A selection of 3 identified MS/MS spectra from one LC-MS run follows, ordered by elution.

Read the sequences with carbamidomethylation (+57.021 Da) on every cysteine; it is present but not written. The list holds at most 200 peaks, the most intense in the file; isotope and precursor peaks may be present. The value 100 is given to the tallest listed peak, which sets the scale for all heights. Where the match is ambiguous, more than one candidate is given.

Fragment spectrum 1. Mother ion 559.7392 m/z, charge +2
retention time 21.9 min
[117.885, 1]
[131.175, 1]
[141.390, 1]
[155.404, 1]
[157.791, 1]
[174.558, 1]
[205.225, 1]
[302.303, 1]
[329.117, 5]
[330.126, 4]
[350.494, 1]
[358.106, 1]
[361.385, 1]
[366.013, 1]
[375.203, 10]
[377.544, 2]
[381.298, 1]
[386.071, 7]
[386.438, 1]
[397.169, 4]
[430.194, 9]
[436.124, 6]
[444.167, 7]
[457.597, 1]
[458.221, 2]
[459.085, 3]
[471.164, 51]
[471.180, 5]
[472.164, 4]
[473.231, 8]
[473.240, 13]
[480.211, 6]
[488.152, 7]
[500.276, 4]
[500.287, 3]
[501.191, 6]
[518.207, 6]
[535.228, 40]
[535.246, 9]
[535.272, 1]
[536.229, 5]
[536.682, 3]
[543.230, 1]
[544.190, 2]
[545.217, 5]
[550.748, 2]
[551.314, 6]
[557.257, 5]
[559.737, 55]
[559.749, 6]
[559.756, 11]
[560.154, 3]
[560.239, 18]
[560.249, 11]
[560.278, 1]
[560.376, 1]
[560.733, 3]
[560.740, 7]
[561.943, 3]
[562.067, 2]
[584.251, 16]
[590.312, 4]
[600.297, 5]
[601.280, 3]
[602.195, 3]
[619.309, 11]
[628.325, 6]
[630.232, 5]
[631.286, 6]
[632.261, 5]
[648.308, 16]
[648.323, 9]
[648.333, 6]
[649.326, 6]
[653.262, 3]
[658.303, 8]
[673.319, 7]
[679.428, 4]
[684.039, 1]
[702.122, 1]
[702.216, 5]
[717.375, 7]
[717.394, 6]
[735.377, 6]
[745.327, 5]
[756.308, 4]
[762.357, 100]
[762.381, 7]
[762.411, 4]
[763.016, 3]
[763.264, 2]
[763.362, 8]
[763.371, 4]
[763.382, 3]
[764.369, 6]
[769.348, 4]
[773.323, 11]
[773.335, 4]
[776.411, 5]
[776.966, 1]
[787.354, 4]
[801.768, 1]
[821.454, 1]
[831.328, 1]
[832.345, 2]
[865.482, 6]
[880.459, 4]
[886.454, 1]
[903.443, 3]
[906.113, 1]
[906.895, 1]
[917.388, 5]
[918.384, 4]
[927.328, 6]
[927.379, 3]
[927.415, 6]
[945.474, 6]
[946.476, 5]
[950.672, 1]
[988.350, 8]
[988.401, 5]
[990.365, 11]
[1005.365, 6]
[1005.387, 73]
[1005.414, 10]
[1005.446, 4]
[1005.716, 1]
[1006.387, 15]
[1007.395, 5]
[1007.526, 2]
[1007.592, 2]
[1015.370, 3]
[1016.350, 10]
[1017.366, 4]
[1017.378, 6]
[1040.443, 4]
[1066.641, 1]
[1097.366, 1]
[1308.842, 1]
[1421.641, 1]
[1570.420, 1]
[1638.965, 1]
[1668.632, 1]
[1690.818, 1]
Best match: IY[Phospho]NLCAER (very strong, 99%)
Mass error: +1.0 ppm
Bonds covered: 5 of 7
Protein: Phosphatidylinositol 3,4,5-trisphosphate 3-phosphatase and dual-specificity protein phosphatase PTEN (PTEN, P60484)
Measured neutral mass: 1117.464 Da
Order taken from the database: A6-R8
Fragment ions:
y6+	762.357
y7+	1005.387
p++	559.737
b3+	471.164
y4+	535.228
b4+	584.251
y5+	648.308
y3+	375.203
y7-NH3+	988.350
b7-NH3+	927.328
y5-NH3+	631.286
y4-NH3+	518.207
y4+ isotope	536.229
y6-NH3+	745.327
b3+ isotope	472.164

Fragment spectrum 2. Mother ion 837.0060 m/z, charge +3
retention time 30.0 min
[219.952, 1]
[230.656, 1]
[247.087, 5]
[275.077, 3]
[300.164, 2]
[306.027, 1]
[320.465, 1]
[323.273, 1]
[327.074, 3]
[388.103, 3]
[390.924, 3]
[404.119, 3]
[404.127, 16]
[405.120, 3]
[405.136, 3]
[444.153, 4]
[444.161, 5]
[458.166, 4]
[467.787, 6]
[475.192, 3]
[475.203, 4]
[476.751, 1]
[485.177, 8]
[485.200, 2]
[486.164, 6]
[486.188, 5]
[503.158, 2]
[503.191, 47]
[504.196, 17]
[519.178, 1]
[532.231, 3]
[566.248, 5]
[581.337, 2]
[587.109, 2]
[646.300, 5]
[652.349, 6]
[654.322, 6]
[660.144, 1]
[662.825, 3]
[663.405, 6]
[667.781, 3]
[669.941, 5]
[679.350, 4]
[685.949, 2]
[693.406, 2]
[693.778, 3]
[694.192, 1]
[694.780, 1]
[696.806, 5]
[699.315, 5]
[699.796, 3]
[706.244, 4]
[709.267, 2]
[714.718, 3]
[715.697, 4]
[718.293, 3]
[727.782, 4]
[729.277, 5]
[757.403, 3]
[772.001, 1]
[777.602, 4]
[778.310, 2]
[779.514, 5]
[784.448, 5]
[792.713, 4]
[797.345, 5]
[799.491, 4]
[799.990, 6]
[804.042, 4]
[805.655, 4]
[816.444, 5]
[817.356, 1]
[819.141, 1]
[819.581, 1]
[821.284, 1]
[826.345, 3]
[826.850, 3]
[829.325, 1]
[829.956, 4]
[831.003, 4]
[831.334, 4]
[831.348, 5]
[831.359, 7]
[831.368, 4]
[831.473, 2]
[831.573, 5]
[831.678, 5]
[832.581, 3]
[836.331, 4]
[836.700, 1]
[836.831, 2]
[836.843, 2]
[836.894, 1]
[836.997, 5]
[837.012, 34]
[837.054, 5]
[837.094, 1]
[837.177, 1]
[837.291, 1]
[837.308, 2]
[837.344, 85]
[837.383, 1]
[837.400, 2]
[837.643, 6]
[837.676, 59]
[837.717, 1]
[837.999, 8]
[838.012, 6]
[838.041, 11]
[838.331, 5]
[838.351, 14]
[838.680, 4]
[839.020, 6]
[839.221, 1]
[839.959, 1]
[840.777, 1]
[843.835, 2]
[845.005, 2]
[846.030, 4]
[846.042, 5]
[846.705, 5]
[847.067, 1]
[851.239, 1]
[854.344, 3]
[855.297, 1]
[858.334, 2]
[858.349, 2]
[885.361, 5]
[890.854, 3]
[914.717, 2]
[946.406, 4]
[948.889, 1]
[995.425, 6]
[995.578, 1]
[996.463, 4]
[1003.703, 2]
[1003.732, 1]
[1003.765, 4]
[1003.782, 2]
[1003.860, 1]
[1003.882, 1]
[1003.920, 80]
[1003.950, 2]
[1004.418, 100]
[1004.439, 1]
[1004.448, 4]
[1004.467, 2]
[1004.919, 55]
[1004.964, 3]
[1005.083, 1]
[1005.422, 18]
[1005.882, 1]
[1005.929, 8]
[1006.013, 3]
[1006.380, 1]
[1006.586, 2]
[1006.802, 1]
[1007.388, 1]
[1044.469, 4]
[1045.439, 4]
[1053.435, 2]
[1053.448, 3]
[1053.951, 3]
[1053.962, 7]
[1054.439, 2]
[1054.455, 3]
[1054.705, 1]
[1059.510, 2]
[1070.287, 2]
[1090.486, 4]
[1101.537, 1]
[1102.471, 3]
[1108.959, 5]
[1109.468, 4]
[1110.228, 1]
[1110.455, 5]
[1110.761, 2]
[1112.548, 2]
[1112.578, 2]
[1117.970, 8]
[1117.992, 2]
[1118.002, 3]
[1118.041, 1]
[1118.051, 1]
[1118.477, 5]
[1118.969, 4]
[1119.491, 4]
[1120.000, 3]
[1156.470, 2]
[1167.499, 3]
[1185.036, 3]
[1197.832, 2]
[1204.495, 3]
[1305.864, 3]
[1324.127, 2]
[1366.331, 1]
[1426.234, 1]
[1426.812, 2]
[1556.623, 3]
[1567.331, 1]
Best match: NCEVPEEPEDEDLVHPTY[Phospho]EK (strong, 85%) / something unlisted (very weak, 15%)
Mass error: -3.1 ppm
Bonds covered: 8 of 19
Protein: MORC family CW-type zinc finger protein 3 (MORC3, Q14149)
Measured neutral mass: 2507.996 Da
Order taken from the database: N1-C2, P5-E6, P8-L13, H15-T17, Y18-K20
Fragment ions:
y16++ isotope	1004.418
y16++	1003.920
b4+	503.191
p+++	837.012
b4+ isotope	504.196
b3+	404.127
y18++	1117.970
b4-H2O+	485.177
b4-NH3+	486.164
y18-H2O++	1108.959
a2+	247.087
b6+	729.277
p-H2O+++ isotope	831.334
y18-H2O++ isotope	1109.468
p-H2O+++	831.003
y13++ isotope	826.850
y17++ 2nd isotope	1054.455
y14++	890.854
y6+	854.344
y13++	826.345
y17++ isotope	1053.951
b13+	1556.623
b2+	275.077
y17++	1053.448
b7+	858.334
y3+	519.178
y13-H2O++	817.356

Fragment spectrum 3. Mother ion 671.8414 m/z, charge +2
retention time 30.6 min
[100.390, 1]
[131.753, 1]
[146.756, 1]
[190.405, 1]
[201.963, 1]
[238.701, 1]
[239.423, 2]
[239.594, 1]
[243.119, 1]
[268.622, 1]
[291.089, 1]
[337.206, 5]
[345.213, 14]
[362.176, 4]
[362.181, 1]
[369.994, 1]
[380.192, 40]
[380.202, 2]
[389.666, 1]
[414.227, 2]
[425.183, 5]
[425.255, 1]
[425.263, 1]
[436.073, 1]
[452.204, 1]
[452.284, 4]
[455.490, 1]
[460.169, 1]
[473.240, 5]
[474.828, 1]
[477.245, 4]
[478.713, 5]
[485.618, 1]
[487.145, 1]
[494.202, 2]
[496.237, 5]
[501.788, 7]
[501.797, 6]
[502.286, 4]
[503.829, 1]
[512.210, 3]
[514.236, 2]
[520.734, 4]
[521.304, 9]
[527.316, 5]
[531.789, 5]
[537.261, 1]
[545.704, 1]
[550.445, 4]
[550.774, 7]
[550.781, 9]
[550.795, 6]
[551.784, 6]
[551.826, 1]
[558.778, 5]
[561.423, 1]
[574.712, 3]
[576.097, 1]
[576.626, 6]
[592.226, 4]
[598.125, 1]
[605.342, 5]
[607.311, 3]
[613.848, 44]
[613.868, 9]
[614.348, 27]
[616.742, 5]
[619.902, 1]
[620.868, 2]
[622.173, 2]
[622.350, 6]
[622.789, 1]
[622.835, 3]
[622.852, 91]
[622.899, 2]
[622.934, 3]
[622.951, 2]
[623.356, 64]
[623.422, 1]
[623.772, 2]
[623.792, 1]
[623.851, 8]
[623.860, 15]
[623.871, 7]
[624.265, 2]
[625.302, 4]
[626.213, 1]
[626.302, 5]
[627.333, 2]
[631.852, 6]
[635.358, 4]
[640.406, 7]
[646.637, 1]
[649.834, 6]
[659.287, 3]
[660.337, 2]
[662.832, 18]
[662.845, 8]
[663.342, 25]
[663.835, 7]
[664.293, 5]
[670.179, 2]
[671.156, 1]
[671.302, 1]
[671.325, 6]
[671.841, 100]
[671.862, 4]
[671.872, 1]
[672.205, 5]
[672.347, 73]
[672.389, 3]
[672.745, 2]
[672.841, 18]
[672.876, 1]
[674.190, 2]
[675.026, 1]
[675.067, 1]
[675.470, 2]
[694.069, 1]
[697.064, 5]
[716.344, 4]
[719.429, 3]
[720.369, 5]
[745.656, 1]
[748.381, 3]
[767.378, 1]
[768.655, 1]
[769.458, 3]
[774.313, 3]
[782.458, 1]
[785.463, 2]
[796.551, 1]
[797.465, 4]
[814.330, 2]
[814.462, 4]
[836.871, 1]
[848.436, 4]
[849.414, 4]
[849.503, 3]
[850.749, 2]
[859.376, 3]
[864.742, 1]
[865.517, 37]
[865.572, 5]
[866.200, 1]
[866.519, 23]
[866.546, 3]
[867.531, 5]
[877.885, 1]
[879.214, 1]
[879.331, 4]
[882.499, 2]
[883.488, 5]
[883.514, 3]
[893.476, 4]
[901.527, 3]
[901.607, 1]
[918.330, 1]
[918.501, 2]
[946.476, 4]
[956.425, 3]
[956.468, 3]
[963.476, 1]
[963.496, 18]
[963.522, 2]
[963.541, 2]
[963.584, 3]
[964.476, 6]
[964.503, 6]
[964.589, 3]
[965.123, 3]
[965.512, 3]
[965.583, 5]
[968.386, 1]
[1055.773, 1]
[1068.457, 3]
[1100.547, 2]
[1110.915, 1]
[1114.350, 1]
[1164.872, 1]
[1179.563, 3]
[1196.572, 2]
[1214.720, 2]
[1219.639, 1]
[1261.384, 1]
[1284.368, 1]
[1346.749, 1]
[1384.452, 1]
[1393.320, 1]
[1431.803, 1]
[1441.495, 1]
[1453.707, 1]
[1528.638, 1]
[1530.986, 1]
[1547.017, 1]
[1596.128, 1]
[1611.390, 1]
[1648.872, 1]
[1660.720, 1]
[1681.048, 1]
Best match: ELHPQLLS[Phospho]PTK (strong, 95%) / ELHPQLLSPT[Phospho]K (very weak, 5%)
Mass error: -0.8 ppm
Bonds covered: 8 of 10
Protein: Guanine nucleotide exchange factor for Rab-3A (RAB3IL1, Q8TBN0)
Measured neutral mass: 1341.668 Da
Order taken from the database: Q5-L6, P9-T10
Fragment ions (top candidate):
p++	671.841
p-H3PO4++	622.852
b3+	380.192
y8-H3PO4+	865.517
y8-H3PO4+ isotope	866.519
y8+	963.496
p-H2O++	662.832
y3+	345.213
y9++	550.781
y9-H3PO4++	501.788
y6-H3PO4+	640.406
y6-H2O+	720.369
y8-H2O++	473.240
y5-H3PO4+	527.316
y8-NH3+	946.476
y9-H3PO4++ isotope	502.286
y7-NH3+	849.414
int. PQLL	452.284
b4+	477.245
y5+	625.302
y7-H2O+	848.436
y4+	512.210
y10++	607.311
b10+	1196.572
y4-H2O+	494.202
y9+	1100.547
b3-H2O+	362.181

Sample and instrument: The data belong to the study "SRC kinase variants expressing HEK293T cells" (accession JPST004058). Taxon: Homo sapiens. Experimental condition: strain: HEK293T; material: cell lysate; extract: TiO2 phosphopeptide enrichment. Digestion protease: trypsin.